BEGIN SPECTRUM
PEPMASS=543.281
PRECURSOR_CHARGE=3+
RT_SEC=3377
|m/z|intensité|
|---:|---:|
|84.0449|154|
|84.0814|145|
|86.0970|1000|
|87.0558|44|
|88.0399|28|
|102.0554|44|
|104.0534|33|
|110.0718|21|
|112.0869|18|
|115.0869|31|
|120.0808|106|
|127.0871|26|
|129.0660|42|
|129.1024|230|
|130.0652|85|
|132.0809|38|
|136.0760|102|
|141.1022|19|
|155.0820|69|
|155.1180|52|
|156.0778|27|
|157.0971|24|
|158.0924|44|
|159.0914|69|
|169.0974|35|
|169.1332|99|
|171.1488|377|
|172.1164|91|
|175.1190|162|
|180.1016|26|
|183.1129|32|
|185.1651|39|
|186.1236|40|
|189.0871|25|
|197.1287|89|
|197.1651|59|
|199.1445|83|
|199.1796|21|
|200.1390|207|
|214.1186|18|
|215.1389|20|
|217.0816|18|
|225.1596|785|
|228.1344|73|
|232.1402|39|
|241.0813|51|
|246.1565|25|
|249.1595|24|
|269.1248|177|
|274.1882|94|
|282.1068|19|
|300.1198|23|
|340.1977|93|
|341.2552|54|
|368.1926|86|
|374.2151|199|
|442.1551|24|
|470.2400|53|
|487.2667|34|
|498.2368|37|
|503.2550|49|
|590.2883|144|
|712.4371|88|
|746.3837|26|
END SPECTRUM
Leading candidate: EENSPVILGVSEGAAR - good, 90%
Modified residues: none | Theoretical neutral mass: 1626.8213 Da | Backbone bonds with an ion: 6 of 15 | Protein match: Fructose-1,6-bisphosphate aldolase, class II (fba, A0A0B6ASR3) | Taxon: Priestia megaterium
Assignments: immonium E-H2O 84.04, immonium L/I 86.10, immonium N 87.06, a1 102.06, immonium R-NH3 112.09, y1-NH3 158.09, y1 175.12, b2-H2O 241.08, y2 246.16, y4 374.22, b4-H2O 442.16, y5 503.26, y6 590.29, y8 746.38

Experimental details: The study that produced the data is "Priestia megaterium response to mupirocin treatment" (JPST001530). The sample was taken from Priestia megaterium NBRC 15308 = ATCC 14581. Experimental condition: strain: NBRC 15308 (ATCC 14581). Digest: trypsin. The spectra were recorded on Q Exactive.